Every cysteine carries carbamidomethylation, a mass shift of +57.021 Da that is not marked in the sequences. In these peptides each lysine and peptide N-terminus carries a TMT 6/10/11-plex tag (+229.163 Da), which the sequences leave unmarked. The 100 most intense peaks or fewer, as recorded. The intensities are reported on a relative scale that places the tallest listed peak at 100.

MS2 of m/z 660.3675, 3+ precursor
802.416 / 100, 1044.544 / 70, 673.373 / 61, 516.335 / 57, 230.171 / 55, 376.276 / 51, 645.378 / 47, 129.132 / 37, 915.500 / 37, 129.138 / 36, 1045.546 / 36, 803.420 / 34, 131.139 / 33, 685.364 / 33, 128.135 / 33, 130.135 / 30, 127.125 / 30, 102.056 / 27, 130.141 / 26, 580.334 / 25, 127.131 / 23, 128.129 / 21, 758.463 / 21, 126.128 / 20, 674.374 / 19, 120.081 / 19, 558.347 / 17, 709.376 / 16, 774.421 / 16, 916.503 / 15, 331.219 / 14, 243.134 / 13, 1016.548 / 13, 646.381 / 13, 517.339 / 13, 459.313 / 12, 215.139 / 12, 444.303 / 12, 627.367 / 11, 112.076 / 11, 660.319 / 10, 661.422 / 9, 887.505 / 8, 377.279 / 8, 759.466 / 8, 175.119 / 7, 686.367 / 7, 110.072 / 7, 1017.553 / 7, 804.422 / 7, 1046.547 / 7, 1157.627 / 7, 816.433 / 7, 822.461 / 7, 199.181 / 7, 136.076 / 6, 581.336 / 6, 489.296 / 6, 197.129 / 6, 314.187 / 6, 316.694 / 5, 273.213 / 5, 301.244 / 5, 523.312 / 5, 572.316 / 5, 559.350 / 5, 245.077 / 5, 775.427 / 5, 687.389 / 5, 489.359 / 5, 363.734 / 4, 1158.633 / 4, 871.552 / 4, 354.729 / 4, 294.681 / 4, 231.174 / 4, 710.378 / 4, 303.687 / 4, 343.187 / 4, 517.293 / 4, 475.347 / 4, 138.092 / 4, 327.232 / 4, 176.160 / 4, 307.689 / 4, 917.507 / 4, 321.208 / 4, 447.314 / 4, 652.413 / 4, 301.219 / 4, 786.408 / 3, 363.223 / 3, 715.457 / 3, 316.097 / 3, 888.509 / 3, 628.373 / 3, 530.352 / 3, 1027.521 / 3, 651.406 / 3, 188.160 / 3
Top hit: TLNDELEIIEGM[Oxidation]K (confidence 99%)
Calculated mass: 1978.0698 Da
Matched intensity: 83%
Bond coverage: 12 of 12
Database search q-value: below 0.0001
Observed mass: 1978.081 Da
Fragment assignments: 102.056 = imm(E); 126.128 = reporter; 127.125 = reporter; 127.131 = reporter; 128.129 = reporter; 128.135 = reporter; 129.132 = reporter; 129.138 = reporter; 130.135 = reporter; 130.141 = reporter; 131.139 = reporter; 215.139 = int(EL-28); 230.171 = whole tag; 231.174 = whole tag+i; 243.134 = int(EL); 245.077 = int(DE); 331.219 = b1; 376.276 = y1; 377.279 = y1+i; 444.303 = b2; 459.313 = y2-64; 516.335 = y3-64; 517.339 = y3-64+i; 523.312 = y2; 530.352 = a3; 558.347 = b3; 559.350 = b3+i; 580.334 = y3; 581.336 = y3+i; 645.378 = a4; 646.381 = a4+i; 673.373 = b4; 674.374 = b4+i; 709.376 = y4; 710.378 = y4+i; 758.463 = y5-64; 759.466 = y5-64+i; 774.421 = a5; 775.427 = a5+i; 802.416 = b5; 803.420 = b5+i; 804.422 = b5+2i; 816.433 = y12-17^2; 822.461 = y5; 871.552 = y6-64; 887.505 = a6; 888.509 = a6+i; 915.500 = b6; 916.503 = b6+i; 917.507 = b6+2i; 1016.548 = a7; 1017.553 = a7+i; 1027.521 = b7-17; 1044.544 = b7; 1045.546 = b7+i; 1046.547 = b7+2i; 1157.627 = b8; 1158.633 = b8+i

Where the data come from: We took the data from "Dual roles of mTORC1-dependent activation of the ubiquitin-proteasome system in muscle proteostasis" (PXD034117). The origin of the sample is Mus musculus. Recorded for this sample: material: skeletal muscle. Proteins were cut into peptides with trypsin. The instrument used was Q Exactive HF.